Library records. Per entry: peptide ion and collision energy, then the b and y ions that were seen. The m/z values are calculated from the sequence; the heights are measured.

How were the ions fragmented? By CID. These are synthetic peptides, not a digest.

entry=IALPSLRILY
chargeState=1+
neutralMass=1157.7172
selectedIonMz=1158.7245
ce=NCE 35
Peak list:
1) 751.482;100 (b7)
2) 977.651;94 (b9)
3) 861.519;49 (y7)
4) 864.567;40 (b8)
5) 974.603;17 (y8)
6) 677.434;14 (y5)
7) 564.350;9 (y4)
8) 482.297;7 (b5)
9) 595.381;7 (b6)
10) 1045.641;5 (y9)
11) 764.466;5 (y6)
12) 408.249;1 (y3)
13) 395.265;1 (b4)
END

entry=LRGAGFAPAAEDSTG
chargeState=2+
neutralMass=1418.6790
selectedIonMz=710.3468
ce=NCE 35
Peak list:
1) 673.378;100 (b7)
2) 747.316;69 (y8)
3) 622.307;30 (b13(2+))
4) 672.831;25 (b14(2+))
5) 602.341;23 (b6)
6) 912.505;20 (b10)
7) 578.791;20 (b12(2+))
8) 579.226;20 (y6)
9) 818.353;18 (y9)
10) 841.468;16 (b9)
11) 1041.548;15 (b11)
12) 1156.575;10 (b12)
13) 650.263;9 (y7)
14) 508.189;5 (y5)
15) 1243.607;5 (b13)
16) 1150.501;4 (y13)
17) 521.277;4 (b11(2+))
18) 398.251;3 (b4)
19) 1022.443;3 (y11)
20) 770.431;2 (b8)
21) 379.146;2 (y4)
22) 456.756;2 (b10(2+))
23) 270.192;2 (b2)
24) 455.272;1 (b5)
25) 965.421;1 (y10)
26) 653.805;1 (y14(2+))
27) 264.119;1 (y3)
28) 421.238;1 (b9(2+))
29) 1093.480;1 (y12)
30) 327.214;1 (b3)
31) 1306.602;1 (y14)
32) 337.193;1 (b7(2+))
END

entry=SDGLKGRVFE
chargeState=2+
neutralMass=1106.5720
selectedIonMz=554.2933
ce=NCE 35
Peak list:
1) 453.264;100 (y8(2+))
2) 607.320;63 (y5)
3) 735.415;35 (y6)
4) 510.777;23 (y9(2+))
5) 480.767;19 (b9(2+))
6) 407.233;12 (b8(2+))
7) 368.211;11 (y6(2+))
8) 424.753;7 (y7(2+))
9) 295.129;7 (y2)
10) 260.088;5 (b3)
11) 373.172;5 (b4)
12) 848.499;4 (y7)
13) 813.458;4 (b8)
14) 905.520;3 (y8)
15) 357.698;3 (b7(2+))
16) 960.526;3 (b9)
17) 714.389;2 (b7)
18) 394.197;1 (y3)
19) 203.066;1 (b2)
20) 1020.547;1 (y9)
21) 251.137;1 (b5(2+))
22) 304.164;1 (y5(2+))
23) 550.298;1 (y4)
24) 558.288;1 (b6)
END

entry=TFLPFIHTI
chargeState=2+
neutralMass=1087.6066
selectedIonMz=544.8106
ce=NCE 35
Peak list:
1) 727.414;100 (y6)
2) 249.123;52 (b2)
3) 362.207;42 (b3)
4) 840.498;39 (y7)
5) 420.753;19 (y7(2+))
6) 370.208;6 (y3)
7) 719.413;5 (b6)
8) 479.263;4 (b8(2+))
9) 364.211;3 (y6(2+))
10) 630.361;2 (y5)
11) 494.287;2 (y8(2+))
12) 483.293;2 (y4)
13) 957.519;1 (b8)
14) 606.329;1 (b5)
15) 233.150;1 (y2)
16) 856.472;1 (b7)
17) 315.684;1 (y5(2+))
18) 428.739;1 (b7(2+))
19) 242.150;1 (y4(2+))
20) 987.566;1 (y8)
END

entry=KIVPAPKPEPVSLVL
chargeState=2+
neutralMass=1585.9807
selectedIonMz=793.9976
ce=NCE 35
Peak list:
1) 728.450;100 (b14(2+))
2) 1246.741;26 (y12)
3) 678.916;25 (b13(2+))
4) 341.255;15 (b3)
5) 509.345;8 (b5)
6) 960.588;5 (b9)
7) 1078.651;4 (y10)
8) 1156.709;4 (b11)
9) 734.492;4 (b7)
10) 853.503;3 (y8)
11) 622.374;3 (b12(2+))
12) 1345.809;3 (y13)
13) 627.408;3 (y6)
14) 673.408;2 (y13(2+))
15) 623.874;2 (y12(2+))
16) 606.397;2 (b6)
17) 1458.893;1 (y14)
18) 1243.741;1 (b12)
19) 578.858;1 (b11(2+))
20) 1356.825;1 (b13)
21) 491.303;1 (y9(2+))
22) 1149.688;1 (y11)
23) 438.307;1 (b4)
24) 831.545;1 (b8)
25) 529.324;1 (b10(2+))
26) 242.186;1 (b2)
27) 756.450;1 (y7)
28) 431.286;1 (y4)
29) 231.170;1 (y2)
30) 539.829;1 (y10(2+))
31) 981.598;1 (y9)
32) 530.355;1 (y5)
33) 575.348;1 (y11(2+))
34) 1057.641;1 (b10)
35) 344.254;1 (y3)
36) 367.750;1 (b7(2+))
37) 1455.893;1 (b14)
38) 416.276;1 (b8(2+))
END

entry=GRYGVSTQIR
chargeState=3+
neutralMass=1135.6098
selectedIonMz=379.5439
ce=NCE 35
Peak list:
1) 302.674;100 (y5(2+))
2) 533.283;70 (b5)
3) 416.262;70 (y3)
4) 267.145;70 (b5(2+))
5) 288.203;65 (y2)
6) 361.185;45 (b7(2+))
7) 310.661;37 (b6(2+))
8) 425.214;33 (b8(2+))
9) 604.341;33 (y5)
10) 352.208;31 (y6(2+))
11) 259.158;29 (y4(2+))
12) 517.309;29 (y4)
13) 462.251;22 (y8(2+))
14) 175.119;19 (y1)
15) 481.756;18 (b9(2+))
16) 620.315;11 (b6)
17) 208.634;9 (y3(2+))
18) 214.130;6 (b2)
19) 434.215;4 (b4)
20) 189.100;3 (b3(2+))
21) 721.363;2 (b7)
22) 540.301;2 (y9(2+))
23) 380.719;1 (y7(2+))
24) 703.410;1 (y6)
25) 849.421;1 (b8)
26) 923.495;1 (y8)
END

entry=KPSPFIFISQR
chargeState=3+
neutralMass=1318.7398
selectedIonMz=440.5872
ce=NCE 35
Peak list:
1) 390.210;100 (y3)
2) 325.685;68 (y5(2+))
3) 409.234;66 (b7(2+))
4) 503.294;60 (y4)
5) 670.392;51 (b6)
6) 465.776;43 (b8(2+))
7) 650.362;31 (y5)
8) 557.308;27 (b5)
9) 817.461;24 (b7)
10) 252.150;22 (y4(2+))
11) 509.292;17 (b9(2+))
12) 335.700;17 (b6(2+))
13) 504.287;16 (y8(2+))
14) 303.178;11 (y2)
15) 547.803;6 (y9(2+))
16) 382.227;6 (y6(2+))
17) 410.240;5 (b4)
18) 573.321;5 (b10(2+))
19) 195.608;3 (y3(2+))
20) 175.119;3 (y1)
21) 596.330;2 (y10(2+))
22) 279.158;1 (b5(2+))
23) 157.097;1 (b3(2+))
24) 313.187;1 (b3)
25) 226.155;1 (b2)
26) 763.446;1 (y6)
27) 930.545;1 (b8)
28) 152.092;1 (y2(2+))
END

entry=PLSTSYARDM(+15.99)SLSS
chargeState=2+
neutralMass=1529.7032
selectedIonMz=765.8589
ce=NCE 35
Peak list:
1) 713.338;100 (b13(2+))
2) 655.260;32 (y6)
3) 660.790;14 (y12(2+))
4) 1320.574;11 (y12)
5) 613.280;10 (b11(2+))
6) 669.822;9 (b12(2+))
7) 882.399;9 (y8)
8) 1045.462;7 (y9)
9) 876.457;6 (b8)
10) 1132.494;6 (y10)
11) 649.319;6 (b6)
12) 811.361;5 (y7)
13) 991.484;5 (b9)
14) 1138.520;4 (b10)
15) 1233.542;4 (y11)
16) 523.235;3 (y9(2+))
17) 569.763;2 (b10(2+))
18) 486.256;2 (b5)
19) 298.176;2 (b3)
20) 1338.636;2 (b12)
21) 717.332;2 (y13(2+))
22) 1225.552;2 (b11)
23) 720.356;2 (b7)
24) 540.233;1 (y5)
25) 399.224;1 (b4)
26) 617.274;1 (y11(2+))
27) 393.198;1 (y4)
28) 496.246;1 (b9(2+))
29) 1433.658;1 (y13)
30) 306.166;1 (y3)
31) 1425.668;1 (b13)
32) 406.184;1 (y7(2+))
END

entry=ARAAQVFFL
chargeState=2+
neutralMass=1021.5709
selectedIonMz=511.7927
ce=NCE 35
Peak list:
1) 446.245;100 (b8(2+))
2) 744.415;56 (b7)
3) 279.170;34 (y2)
4) 597.347;22 (b6)
5) 891.484;15 (b8)
6) 426.239;13 (y3)
7) 372.711;11 (b7(2+))
8) 498.278;6 (b5)
9) 525.307;4 (y4)
10) 370.220;2 (b4)
11) 795.440;1 (y7)
12) 228.146;1 (b2)
13) 653.366;1 (y5)
14) 299.177;1 (b6(2+))
15) 299.183;1 (b3)
16) 724.403;1 (y6)
17) 476.274;1 (y8(2+))
18) 951.541;1 (y8)
END